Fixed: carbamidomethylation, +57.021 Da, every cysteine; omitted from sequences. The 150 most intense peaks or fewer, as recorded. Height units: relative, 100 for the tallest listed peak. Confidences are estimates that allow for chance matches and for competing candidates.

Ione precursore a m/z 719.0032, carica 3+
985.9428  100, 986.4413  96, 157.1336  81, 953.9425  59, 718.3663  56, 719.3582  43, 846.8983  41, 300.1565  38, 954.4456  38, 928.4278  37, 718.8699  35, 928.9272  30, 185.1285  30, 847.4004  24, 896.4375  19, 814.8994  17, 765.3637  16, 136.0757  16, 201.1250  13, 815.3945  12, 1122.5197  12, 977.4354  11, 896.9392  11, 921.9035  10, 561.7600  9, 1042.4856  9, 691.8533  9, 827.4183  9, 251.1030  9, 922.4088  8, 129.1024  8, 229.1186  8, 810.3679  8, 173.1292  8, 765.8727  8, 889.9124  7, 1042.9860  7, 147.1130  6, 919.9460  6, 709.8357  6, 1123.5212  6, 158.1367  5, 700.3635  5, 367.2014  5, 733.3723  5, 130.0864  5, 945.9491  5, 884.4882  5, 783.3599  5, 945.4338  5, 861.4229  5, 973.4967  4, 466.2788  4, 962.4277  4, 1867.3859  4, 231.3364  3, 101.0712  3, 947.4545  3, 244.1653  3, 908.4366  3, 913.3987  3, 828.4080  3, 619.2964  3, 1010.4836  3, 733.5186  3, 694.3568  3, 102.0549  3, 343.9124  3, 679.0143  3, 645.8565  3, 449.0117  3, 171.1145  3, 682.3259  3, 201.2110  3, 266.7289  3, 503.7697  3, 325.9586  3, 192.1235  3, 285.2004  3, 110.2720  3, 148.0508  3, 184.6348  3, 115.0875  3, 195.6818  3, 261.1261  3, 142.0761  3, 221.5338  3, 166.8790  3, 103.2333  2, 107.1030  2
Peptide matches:
- ALDYYM[+15.9949]LRNGDTMEYRK, 0.98
Modified residues: oxidation on M6
Theoretical neutral mass: 2153.9874 Da
Protein: Talin-1 (TLN1, Q9Y490)
Observed mass: 2153.988 Da
Residues whose order the peaks leave open: A1-L2, L7-D11, T12-E14, Y15-R16
Matched peaks: imm E 102.0549, y1-H2O 129.1024, y1-NH3 130.0864, imm Y 136.0757, y1 147.1130, a2 157.1336, a2 iso1 158.1367, b2 185.1285, internal-LD-CO 201.1250, internal-LD 229.1186, internal-M[+15.9949]L 261.1261, b3 300.1565, y3 466.2788, y11++ 691.8533, y12++ 765.3637, y13-CH4SO++ 814.8994, y13-CH4SO++ iso1 815.3945, y6 827.4183, y13++ 846.8983, y13++ iso1 847.4004, y14++ 928.4278, y14++ iso1 928.9272, y15-CH4SO++ 953.9425, y15-CH4SO++ iso1 954.4456, y15-NH3++ 977.4354, y15++ 985.9428, y15++ iso1 986.4413

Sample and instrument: This one is from Homo sapiens. The protease here was trypsin. Ions fragmented via HCD.